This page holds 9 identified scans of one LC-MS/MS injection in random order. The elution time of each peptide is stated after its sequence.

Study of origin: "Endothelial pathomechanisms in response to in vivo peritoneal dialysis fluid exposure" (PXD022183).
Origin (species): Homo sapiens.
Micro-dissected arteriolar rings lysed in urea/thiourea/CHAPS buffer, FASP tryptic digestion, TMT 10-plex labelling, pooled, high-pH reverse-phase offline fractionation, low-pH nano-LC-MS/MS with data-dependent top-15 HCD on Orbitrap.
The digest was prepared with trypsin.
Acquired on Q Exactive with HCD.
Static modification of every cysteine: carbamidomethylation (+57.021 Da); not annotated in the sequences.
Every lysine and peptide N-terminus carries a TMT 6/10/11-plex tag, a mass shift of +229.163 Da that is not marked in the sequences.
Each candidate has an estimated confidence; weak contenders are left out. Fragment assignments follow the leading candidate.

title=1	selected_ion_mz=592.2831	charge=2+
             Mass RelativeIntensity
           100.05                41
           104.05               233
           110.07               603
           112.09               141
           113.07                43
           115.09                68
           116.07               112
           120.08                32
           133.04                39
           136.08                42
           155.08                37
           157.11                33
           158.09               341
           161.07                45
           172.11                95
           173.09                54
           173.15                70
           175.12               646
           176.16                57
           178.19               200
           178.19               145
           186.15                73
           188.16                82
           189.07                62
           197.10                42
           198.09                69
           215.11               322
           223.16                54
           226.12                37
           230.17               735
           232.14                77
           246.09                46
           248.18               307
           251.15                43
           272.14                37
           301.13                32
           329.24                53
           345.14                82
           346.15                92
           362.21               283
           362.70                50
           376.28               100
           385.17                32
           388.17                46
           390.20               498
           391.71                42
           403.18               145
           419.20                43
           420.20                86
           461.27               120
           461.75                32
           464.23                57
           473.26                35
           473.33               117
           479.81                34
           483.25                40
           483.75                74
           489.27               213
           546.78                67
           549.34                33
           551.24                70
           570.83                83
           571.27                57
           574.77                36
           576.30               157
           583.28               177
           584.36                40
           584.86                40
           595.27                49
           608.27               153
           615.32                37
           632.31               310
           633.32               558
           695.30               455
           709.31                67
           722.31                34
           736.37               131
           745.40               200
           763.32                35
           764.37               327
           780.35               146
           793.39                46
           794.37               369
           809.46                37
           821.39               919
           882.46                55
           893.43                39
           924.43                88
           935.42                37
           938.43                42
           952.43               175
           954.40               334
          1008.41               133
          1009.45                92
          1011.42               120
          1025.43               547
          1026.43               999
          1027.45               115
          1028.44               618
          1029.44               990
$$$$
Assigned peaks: {"imm(M)": 104.05, "imm(R-NH3)": 112.09, "imm(C(cam))": 133.04, "y_1-H2O": 157.11, "y_1-NH3": 158.09, "y_1": 175.12, "y_2-NH3": 215.11, "whole tag": 230.17, "y_2": 232.14, "int. GMG": 246.09, "y_3-NH3": 346.15, "a_1": 362.21, "b_1": 390.20, "y_4-NH3": 403.18, "y_4": 420.20, "a_2": 461.27, "b_2": 489.27, "y_5": 551.24, "b_3": 576.30, "prec-H2O(2+)": 583.28, "y_6": 608.27, "b_4-H2O": 615.32, "b_4": 633.32, "y_7": 695.30, "a_5": 736.37, "b_5": 764.37, "a_6": 793.39, "y_8": 794.37, "b_6": 821.39, "a_7": 924.43, "b_7": 952.43, "b_8": 1009.45}
Candidates:
* CVSGMGMGR: secure, 99%
Elution time: 47.3 minutes

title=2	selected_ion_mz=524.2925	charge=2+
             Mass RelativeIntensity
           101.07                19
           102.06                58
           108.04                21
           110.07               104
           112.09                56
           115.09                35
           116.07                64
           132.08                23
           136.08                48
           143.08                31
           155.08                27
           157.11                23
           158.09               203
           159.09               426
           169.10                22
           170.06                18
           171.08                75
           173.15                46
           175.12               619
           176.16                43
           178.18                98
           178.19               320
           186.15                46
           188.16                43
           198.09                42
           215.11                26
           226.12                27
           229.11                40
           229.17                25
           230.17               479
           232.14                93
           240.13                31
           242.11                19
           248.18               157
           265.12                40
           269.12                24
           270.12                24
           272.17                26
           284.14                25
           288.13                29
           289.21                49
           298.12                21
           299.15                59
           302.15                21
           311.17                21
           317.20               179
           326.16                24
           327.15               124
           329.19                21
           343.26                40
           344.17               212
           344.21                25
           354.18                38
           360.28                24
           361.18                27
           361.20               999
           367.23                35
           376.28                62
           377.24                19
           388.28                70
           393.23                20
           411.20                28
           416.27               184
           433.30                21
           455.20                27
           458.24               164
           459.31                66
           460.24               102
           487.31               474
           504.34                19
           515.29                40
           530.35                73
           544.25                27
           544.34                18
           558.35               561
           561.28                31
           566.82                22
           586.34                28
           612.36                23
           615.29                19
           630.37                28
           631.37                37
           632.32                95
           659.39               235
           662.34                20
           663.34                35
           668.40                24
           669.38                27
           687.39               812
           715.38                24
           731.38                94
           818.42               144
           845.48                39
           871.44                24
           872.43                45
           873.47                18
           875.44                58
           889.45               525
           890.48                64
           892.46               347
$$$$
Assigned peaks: {"imm(E)": 102.06, "imm(R-NH3)": 112.09, "int. AA-CO": 115.09, "int. AA": 143.08, "y_1-H2O": 157.11, "y_1-NH3": 158.09, "imm(W)": 159.09, "y_1": 175.12, "whole tag": 230.17, "a_1": 289.21, "b_1": 317.20, "y_2-NH3": 344.17, "y_2": 361.20, "a_2": 388.28, "b_2": 416.27, "a_3": 459.31, "b_3": 487.31, "prec-H2O(2+)": 515.29, "a_4": 530.35, "y_4-NH3": 544.25, "b_4": 558.35, "y_4": 561.28, "y_5-NH3": 615.29, "y_5": 632.32, "a_5": 659.39, "b_5-H2O": 669.38, "b_5": 687.39, "y_6": 731.38, "a_6": 845.48, "b_6": 873.47}
Candidates:
* SVAAEWR: secure, 99%
Elution time: 55.8 minutes

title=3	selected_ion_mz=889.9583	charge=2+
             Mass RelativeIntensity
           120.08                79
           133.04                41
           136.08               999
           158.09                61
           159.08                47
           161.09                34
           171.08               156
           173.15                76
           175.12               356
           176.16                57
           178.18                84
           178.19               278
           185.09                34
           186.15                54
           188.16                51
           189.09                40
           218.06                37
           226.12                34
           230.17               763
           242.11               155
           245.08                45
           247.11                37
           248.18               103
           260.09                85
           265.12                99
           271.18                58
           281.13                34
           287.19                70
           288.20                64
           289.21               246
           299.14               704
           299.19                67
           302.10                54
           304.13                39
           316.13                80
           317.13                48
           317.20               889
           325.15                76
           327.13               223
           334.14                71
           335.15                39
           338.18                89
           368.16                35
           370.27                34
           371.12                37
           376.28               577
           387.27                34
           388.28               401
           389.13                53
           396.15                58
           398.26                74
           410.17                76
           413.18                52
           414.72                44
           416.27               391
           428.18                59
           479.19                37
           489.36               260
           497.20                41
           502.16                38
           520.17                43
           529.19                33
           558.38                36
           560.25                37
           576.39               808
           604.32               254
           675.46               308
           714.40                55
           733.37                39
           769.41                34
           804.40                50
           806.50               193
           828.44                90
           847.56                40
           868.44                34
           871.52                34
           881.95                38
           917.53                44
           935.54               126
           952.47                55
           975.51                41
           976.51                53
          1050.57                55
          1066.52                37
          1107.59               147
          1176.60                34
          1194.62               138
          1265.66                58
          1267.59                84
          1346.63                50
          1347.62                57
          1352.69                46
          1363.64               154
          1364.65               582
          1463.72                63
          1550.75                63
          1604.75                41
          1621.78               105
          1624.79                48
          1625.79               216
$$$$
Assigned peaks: {"imm(F)": 120.08, "imm(C(cam))": 133.04, "y_1-NH3": 158.09, "y_1": 175.12, "whole tag": 230.17, "y_2-NH3": 271.18, "y_2": 288.20, "a_1": 289.21, "int. GCV": 317.13, "b_1": 317.20, "y_3": 387.27, "a_2": 388.28, "b_2-H2O": 398.26, "int. PSNN": 413.18, "b_2": 416.27, "int. PSNNF": 560.25, "y_5": 604.32, "b_5": 714.40, "y_6": 733.37, "y_7": 804.40, "b_6": 828.44, "b_7": 975.51, "y_12-NH3": 1346.63, "y_12-NH3 isotope": 1347.62, "y_12": 1363.64}
Candidates:
* SVPSNNFAEGCVLR: secure, 99%
Elution time: 68.4 minutes

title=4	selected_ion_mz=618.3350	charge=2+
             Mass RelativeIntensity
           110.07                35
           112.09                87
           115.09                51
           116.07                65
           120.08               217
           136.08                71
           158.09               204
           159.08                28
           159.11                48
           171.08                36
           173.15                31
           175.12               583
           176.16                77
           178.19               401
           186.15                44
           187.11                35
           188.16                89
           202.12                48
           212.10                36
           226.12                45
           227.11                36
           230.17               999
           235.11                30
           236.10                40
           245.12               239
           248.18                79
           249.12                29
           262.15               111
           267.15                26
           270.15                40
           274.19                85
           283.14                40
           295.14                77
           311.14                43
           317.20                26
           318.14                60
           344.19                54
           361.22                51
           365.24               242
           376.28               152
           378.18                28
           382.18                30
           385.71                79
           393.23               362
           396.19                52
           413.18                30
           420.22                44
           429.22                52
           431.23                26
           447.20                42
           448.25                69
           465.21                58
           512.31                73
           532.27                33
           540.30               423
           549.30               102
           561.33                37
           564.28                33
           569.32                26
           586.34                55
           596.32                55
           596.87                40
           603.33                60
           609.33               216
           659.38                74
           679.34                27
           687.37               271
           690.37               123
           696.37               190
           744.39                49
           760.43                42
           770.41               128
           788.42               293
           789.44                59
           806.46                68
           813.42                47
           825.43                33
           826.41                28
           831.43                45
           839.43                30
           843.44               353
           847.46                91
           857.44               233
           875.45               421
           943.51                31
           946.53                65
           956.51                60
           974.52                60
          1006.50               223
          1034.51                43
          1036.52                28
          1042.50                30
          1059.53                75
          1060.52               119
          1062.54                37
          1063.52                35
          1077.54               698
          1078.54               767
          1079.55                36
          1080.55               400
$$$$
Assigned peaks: {"imm(R-NH3)": 112.09, "imm(F)": 120.08, "imm(Y)": 136.08, "y_1-NH3": 158.09, "int. SV-CO": 159.11, "y_1": 175.12, "int. SV": 187.11, "whole tag": 230.17, "y_2-NH3": 245.12, "int. FT": 249.12, "y_2": 262.15, "int. FF-CO": 267.15, "int. FF": 295.14, "y_3-NH3": 344.19, "y_3": 361.22, "a_1": 365.24, "int. FFT-H2O": 378.18, "b_1": 393.23, "int. FFT": 396.19, "y_4-NH3": 431.23, "y_4": 448.25, "a_2": 512.31, "y_5-NH3": 532.27, "b_2": 540.30, "y_5": 549.30, "prec-H2O(2+)": 609.33, "a_3": 659.38, "y_6-NH3": 679.34, "b_3": 687.37, "y_6": 696.37, "a_4": 760.43, "b_4-H2O": 770.41, "b_4": 788.42, "y_7-H2O": 825.43, "y_7-NH3": 826.41, "y_7": 843.44, "a_5": 847.46, "b_5-H2O": 857.44, "b_5": 875.45, "a_6": 946.53, "b_6-H2O": 956.51, "b_6": 974.52}
Candidates:
* YFFTSVSR: secure, 99%
Elution time: 82.3 minutes

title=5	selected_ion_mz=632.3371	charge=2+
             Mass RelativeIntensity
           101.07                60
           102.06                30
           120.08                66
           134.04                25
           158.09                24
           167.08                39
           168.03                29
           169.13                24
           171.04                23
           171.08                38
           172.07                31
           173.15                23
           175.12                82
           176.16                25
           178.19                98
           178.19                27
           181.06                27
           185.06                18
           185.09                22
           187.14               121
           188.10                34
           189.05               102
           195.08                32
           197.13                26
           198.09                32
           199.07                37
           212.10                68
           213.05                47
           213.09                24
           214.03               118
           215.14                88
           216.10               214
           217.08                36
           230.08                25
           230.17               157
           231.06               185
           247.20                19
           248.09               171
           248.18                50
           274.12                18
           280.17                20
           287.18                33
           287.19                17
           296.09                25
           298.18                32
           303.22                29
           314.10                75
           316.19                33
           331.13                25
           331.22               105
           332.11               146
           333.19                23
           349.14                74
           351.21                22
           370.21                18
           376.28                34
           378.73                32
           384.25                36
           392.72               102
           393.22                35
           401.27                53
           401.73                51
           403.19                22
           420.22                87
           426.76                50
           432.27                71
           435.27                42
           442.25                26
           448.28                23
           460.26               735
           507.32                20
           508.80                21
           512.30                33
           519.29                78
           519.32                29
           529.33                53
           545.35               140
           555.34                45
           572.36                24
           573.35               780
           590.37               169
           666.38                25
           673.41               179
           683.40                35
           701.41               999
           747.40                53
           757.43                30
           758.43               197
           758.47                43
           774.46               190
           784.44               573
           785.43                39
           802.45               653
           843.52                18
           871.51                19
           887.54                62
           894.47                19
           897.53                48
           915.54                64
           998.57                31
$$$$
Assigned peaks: {"imm(Q)": 101.07, "imm(E)": 102.06, "y_1": 134.04, "int. TI-CO": 187.14, "int. TN-CO": 188.10, "int. TI-H2O": 197.13, "int. TN-H2O": 198.09, "int. TI": 215.14, "int. TN": 216.10, "y_2-H2O": 230.08, "whole tag": 230.17, "y_2-NH3": 231.06, "y_2": 248.09, "int. TIT-H2O": 298.18, "a_1": 303.22, "int. TIT": 316.19, "y_3-H2O": 331.13, "b_1": 331.22, "y_3-NH3": 332.11, "y_3": 349.14, "a_2": 432.27, "b_2-H2O": 442.25, "b_2": 460.26, "a_3": 545.35, "b_3-H2O": 555.34, "b_3": 573.35, "a_4": 673.41, "b_4": 701.41, "a_5": 774.46, "b_5-H2O": 784.44, "b_5-NH3": 785.43, "b_5": 802.45, "a_6": 887.54, "b_6-H2O": 897.53, "b_6": 915.54, "b_7-H2O": 998.57}
Candidates:
* TELQTITND: secure, 99%
Elution time: 62.1 minutes

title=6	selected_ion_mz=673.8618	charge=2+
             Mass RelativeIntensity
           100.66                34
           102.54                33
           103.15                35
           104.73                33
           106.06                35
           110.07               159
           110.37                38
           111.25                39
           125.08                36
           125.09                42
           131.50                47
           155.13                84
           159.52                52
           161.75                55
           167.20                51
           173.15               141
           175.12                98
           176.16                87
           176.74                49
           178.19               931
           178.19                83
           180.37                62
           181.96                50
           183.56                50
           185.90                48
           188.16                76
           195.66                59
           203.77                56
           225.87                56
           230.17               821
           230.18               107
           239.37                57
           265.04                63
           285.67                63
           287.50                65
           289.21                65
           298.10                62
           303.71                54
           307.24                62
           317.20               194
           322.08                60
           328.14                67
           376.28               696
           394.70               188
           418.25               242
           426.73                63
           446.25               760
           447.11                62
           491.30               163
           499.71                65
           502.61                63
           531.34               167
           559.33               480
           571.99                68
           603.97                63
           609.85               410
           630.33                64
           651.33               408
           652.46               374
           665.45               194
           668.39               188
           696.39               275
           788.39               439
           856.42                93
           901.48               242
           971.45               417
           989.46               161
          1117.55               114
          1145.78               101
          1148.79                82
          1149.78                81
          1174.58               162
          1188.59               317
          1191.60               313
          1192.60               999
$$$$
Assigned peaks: {"imm(H)": 110.07, "whole tag": 230.17, "a_1": 289.21, "b_1": 317.20, "y_1": 376.28, "y_4(2+)": 394.70, "a_2": 418.25, "b_2": 446.25, "y_2": 491.30, "a_3": 531.34, "b_3": 559.33, "y_3": 651.33, "a_4": 668.39, "b_4": 696.39, "y_4": 788.39, "b_5": 856.42, "y_5": 901.48, "b_6": 971.45}
Candidates:
* SELHCDK: secure, 99%
Elution time: 33.1 minutes

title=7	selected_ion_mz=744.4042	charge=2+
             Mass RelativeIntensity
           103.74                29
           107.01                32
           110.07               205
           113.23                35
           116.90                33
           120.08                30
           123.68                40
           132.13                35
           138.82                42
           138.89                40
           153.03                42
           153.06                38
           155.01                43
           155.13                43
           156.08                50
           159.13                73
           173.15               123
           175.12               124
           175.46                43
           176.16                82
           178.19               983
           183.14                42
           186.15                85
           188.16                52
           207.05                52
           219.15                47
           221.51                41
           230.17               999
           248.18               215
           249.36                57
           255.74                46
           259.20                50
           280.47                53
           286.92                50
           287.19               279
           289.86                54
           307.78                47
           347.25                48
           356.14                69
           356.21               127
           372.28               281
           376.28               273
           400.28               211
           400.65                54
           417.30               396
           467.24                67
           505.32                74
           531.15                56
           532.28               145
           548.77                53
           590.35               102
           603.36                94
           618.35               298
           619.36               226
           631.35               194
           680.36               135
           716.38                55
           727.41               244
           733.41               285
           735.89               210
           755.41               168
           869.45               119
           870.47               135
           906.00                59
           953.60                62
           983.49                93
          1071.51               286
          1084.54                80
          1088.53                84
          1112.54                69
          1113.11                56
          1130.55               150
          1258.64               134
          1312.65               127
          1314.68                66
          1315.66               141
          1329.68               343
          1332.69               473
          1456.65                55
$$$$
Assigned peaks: {"imm(H)": 110.07, "whole tag": 230.17, "a_1": 259.20, "b_1": 287.19, "a_2": 372.28, "y_1": 376.28, "b_2": 400.28, "y_2": 505.32, "a_3": 590.35, "b_3": 618.35, "y_3": 619.36, "y_4-NH3": 716.38, "a_4": 727.41, "y_4": 733.41, "prec-NH3(2+)": 735.89, "b_4": 755.41, "b_5": 869.45, "y_5": 870.47, "b_6": 983.49, "y_6-NH3": 1071.51, "a_7": 1084.54, "y_6": 1088.53, "b_7": 1112.54}
Candidates:
* GIW(diox)HNNEK: probable, 90%
Elution time: 45.3 minutes

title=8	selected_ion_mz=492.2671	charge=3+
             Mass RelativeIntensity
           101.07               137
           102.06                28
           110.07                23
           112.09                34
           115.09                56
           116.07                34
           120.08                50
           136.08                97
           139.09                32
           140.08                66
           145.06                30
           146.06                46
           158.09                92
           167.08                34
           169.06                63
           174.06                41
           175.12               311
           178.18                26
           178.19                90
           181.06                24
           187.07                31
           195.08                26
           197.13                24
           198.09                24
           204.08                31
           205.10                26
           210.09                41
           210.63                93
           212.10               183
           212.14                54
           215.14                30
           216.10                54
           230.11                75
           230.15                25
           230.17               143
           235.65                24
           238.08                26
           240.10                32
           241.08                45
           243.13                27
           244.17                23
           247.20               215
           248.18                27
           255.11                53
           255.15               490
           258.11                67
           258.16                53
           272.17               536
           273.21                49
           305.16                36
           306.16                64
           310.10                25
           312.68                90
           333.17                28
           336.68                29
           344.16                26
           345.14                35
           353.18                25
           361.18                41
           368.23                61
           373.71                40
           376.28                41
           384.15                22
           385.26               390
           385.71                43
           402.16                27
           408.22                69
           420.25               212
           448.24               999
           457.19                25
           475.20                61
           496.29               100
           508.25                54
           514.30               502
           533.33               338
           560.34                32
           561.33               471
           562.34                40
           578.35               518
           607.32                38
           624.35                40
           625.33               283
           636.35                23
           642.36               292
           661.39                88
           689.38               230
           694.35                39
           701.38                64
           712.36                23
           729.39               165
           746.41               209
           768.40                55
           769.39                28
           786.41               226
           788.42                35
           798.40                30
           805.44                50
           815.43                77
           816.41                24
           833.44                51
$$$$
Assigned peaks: {"imm(Q)": 101.07, "imm(E)": 102.06, "imm(R-NH3)": 112.09, "int. GS": 145.06, "y_1-NH3": 158.09, "y_1": 175.12, "int. SQ-H2O": 198.09, "int. EL-CO": 215.14, "int. SQ": 216.10, "int. QE-CO": 230.11, "whole tag": 230.17, "int. QE-H2O": 240.10, "int. EL": 243.13, "y_2-NH3": 255.15, "int. QE": 258.11, "y_2": 272.17, "y_5-H2O(2+)": 312.68, "int. SQE": 345.14, "y_3-NH3": 368.23, "y_3": 385.26, "int. GSQE": 402.16, "a_1": 420.25, "b_1": 448.24, "y_4-H2O": 496.29, "y_4": 514.30, "a_2": 533.33, "b_2": 561.33, "y_5-H2O": 624.35, "y_5-NH3": 625.33, "y_5": 642.36, "a_3": 661.39, "b_3": 689.38, "y_6-NH3": 712.36, "y_6": 729.39, "b_4": 746.41, "y_7-H2O": 768.40, "y_7-NH3": 769.39, "y_7": 786.41, "a_5": 805.44, "b_5-H2O": 815.43, "b_5-NH3": 816.41, "b_5": 833.44}
Candidates:
* W(diox)LQGSQELPR: probable, 90%
Elution time: 66.3 minutes

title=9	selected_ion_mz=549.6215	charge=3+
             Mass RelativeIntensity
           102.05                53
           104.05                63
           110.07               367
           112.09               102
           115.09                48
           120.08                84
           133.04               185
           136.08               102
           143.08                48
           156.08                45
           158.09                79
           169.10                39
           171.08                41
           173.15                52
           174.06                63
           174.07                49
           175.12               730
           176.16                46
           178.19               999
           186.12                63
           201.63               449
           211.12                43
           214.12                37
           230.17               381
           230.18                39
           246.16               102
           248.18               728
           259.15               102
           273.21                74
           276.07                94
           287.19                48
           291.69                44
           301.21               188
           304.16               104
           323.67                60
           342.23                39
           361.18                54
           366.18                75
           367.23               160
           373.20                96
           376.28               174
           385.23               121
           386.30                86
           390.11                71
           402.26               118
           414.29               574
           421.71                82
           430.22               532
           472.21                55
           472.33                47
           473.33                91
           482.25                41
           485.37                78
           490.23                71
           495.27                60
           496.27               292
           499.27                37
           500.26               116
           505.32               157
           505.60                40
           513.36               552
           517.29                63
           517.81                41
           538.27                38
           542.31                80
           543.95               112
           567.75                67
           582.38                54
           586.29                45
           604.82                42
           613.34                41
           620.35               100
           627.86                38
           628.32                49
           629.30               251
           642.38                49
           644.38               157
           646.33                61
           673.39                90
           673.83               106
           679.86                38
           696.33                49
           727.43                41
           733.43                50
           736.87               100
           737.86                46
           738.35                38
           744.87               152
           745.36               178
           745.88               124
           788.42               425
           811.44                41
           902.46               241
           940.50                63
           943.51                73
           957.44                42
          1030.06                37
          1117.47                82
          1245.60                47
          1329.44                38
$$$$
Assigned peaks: {"imm(E)": 102.05, "imm(R-NH3)": 112.09, "imm(C(cam))": 133.04, "y_1-NH3": 158.09, "y_1": 175.12, "int. NV-CO": 186.12, "y_3(2+)": 201.63, "int. NV": 214.12, "whole tag": 230.17, "y_4(2+)": 259.15, "a_1": 273.21, "int. CD": 276.07, "b_1": 301.21, "y_5(2+)": 323.67, "y_6(2+)": 373.20, "y_3-NH3": 385.23, "a_2": 386.30, "int. CDN": 390.11, "y_3": 402.26, "b_2": 414.29, "y_7-NH3(2+)": 421.71, "y_7(2+)": 430.22, "int. EDAR": 472.21, "a_3": 485.37, "y_4-H2O": 499.27, "y_4-NH3": 500.26, "b_3": 513.36, "y_4": 517.29, "prec-NH3(3+)": 543.95, "y_9(2+)": 567.75, "y_5-H2O": 628.32, "y_5-NH3": 629.30, "y_5": 646.33, "b_4": 673.39, "y_11(2+)": 673.83, "b_11(2+)": 736.87, "b_5": 788.42, "b_6": 902.46, "y_8-NH3": 957.44, "y_9-NH3": 1117.47, "b_9": 1245.60}
Candidates:
* ALVCDNVEDARR: secure, 99%
Elution time: 47.1 minutes